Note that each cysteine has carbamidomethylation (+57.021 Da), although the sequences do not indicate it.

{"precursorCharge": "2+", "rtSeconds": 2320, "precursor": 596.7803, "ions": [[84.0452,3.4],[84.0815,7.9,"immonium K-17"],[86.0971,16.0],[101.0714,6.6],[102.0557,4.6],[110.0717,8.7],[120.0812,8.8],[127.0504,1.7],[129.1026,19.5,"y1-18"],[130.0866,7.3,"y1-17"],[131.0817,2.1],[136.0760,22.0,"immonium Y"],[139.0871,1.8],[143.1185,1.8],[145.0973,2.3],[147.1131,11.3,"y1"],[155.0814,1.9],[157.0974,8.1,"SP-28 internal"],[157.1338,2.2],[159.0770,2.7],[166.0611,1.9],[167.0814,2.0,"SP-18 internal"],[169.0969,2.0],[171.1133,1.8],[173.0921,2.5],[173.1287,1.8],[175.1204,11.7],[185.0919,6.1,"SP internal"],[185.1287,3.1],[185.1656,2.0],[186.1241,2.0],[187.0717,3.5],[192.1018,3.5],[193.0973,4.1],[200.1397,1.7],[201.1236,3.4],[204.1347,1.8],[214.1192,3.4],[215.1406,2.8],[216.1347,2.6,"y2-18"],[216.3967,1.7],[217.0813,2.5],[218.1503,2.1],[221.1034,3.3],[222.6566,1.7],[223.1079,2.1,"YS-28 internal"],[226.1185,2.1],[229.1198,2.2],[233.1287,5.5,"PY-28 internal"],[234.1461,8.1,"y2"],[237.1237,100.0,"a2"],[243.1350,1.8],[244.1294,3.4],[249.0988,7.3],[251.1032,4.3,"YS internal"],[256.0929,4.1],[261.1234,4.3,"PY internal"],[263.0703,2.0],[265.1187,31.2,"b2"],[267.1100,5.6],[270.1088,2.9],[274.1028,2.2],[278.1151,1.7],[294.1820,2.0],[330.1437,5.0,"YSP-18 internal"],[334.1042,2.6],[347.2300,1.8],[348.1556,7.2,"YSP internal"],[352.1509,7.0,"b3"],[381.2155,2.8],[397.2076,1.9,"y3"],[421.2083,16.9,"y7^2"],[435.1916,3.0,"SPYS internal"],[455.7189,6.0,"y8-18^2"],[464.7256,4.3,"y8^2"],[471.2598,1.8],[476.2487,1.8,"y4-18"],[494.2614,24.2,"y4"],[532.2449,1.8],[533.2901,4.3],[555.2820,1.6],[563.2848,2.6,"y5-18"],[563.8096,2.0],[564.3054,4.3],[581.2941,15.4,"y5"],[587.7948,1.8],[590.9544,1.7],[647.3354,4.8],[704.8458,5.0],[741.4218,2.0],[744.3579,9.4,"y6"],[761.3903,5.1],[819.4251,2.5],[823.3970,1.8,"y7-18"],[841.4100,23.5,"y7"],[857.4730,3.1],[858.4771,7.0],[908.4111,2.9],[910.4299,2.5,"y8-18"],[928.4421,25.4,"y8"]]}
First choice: TYSPYSPYSK (confidence 0.99)
Formula: C56H77N11O18
Theoretical neutral mass: 1191.5448 Da
Precursor mass error: +1.0 ppm
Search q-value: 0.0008
Protein match: Extrinsic protein in photosystem II (Esi_0099_0089, D8LUC2)
Protein positions: 91-100
Species: Ectocarpus siliculosus

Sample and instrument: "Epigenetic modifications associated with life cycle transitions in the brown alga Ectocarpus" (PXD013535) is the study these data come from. Sample source (organism): Ectocarpus siliculosus. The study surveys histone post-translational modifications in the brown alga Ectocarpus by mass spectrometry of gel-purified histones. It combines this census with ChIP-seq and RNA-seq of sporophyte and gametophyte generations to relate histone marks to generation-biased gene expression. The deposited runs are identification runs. Experimental condition: strain: Ec32; material: histones from isolated nuclei; extract: acid-extracted histones, SDS-PAGE gel band, protease digest. The proteins underwent trypsin digestion. Precursors were fragmented using HCD; instrument: Q Exactive HF-X.